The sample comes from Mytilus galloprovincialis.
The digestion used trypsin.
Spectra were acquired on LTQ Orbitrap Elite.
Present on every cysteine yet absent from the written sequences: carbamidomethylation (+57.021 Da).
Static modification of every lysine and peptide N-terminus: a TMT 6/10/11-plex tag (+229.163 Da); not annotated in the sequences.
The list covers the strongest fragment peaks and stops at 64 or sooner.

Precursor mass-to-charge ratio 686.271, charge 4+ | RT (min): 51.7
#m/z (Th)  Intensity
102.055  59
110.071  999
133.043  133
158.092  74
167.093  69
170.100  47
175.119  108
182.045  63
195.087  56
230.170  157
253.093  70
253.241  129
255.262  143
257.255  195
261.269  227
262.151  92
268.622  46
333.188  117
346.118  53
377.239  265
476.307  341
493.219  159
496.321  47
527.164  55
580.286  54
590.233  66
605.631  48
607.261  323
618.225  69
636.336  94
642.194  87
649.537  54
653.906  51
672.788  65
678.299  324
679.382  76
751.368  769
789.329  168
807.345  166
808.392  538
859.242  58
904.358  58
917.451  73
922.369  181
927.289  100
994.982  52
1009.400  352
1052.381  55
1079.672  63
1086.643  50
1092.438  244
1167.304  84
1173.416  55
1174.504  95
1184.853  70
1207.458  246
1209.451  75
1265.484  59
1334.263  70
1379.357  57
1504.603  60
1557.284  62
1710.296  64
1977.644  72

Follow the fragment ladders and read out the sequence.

Given a precursor m/z of 686.271 and a charge of 4+, the neutral mass equals 2741.055 Da.

y ladder (C-terminus first), start = water + proton (19.018):
y1 175.119: +156.101 = R
y2 262.151: +87.032 = S
y3 333.188: +71.037 = A
y4 493.219: +160.031 = C(+57.02)
y5 607.261: +114.042 = N
y6 678.299: +71.038 = A
y7 807.345: +129.046 = E
y8 922.369: +115.024 = D
y9 1009.400: +87.031 = S
Beyond the last y ion, up to the whole peptide (MH+): 1732.66 = residues not identified by this step

b ladder, starting at 1.007 for a proton, read from the N-terminus:
b1 377.239: +376.232 = F with the terminal +229.16
b2 476.307: +99.068 = V
b3 636.336: +160.029 = C(+57.02)
b4 751.368: +115.032 = D
b5 808.392: +57.024 = G
b ion 1174.504: +366.112 = residues not identified by this step

b 1174.504 plus y 1009.400 differs from the neutral mass plus two protons by 559.17 = residues not identified by this step

From these steps alone: FVCDG{366.112}{559.17}SDEANCASR.

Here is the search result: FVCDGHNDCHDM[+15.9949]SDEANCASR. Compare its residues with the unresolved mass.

366.112 = HND (calculated 366.129)
559.17 = C[+57.0215]HDM[+15.9949] (calculated 559.152)
Peptide mass: 2741.053 Da (calculated).

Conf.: 98%
Fragment annotation: 102.055 Imm-E | 110.071 Imm-H | 133.043 Imm-C(cam) | 158.092 y1-NH3 | 167.093 internal-GH-CO | 175.119 y1 | 195.087 internal-GH | 230.170 tag ion | 253.093 internal-HD | 262.151 y2 | 333.188 y3 | 346.118 internal-ANC | 377.239 b1 | 476.307 b2 | 493.219 y4 | 527.164 internal-HNDC | 590.233 y5-NH3 | 607.261 y5 | 636.336 b3 | 678.299 y6 | 751.368 b4 | 789.329 y7-H2O | 807.345 y7 | 808.392 b5 | 904.358 y8-H2O | 922.369 y8 | 1009.400 y9 | 1092.438 y10-CH4SO | 1174.504 b8 | 1207.458 y11-CH4SO